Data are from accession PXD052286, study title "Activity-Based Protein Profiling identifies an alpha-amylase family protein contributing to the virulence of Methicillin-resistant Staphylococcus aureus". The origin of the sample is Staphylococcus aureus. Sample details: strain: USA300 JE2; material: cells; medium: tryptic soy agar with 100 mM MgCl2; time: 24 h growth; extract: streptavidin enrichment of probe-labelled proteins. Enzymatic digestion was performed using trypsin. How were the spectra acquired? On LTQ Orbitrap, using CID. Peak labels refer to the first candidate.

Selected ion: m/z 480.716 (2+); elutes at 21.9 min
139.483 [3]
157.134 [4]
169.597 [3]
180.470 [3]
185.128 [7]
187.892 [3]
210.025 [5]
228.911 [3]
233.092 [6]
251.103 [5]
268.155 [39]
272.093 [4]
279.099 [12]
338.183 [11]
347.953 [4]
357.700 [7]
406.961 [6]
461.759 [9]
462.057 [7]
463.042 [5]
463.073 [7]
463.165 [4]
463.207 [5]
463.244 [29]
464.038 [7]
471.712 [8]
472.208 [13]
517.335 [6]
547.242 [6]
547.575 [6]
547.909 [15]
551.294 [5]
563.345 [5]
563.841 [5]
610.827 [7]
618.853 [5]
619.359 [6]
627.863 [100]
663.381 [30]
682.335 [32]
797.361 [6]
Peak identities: 338.183 [y2]; 551.294 [y4]; 682.335 [y5]; 797.361 [y6]; 279.099 [b2]; 251.103 [a2]; 471.712 [prec-H2O(2+)]; 472.208 [prec-NH3(2+)]
Possible sequences:
#1 YDMNVYR | 0.95
Theoretical neutral mass: 959.4171 Da
Explained intensity: 20%
Species: Staphylococcus aureus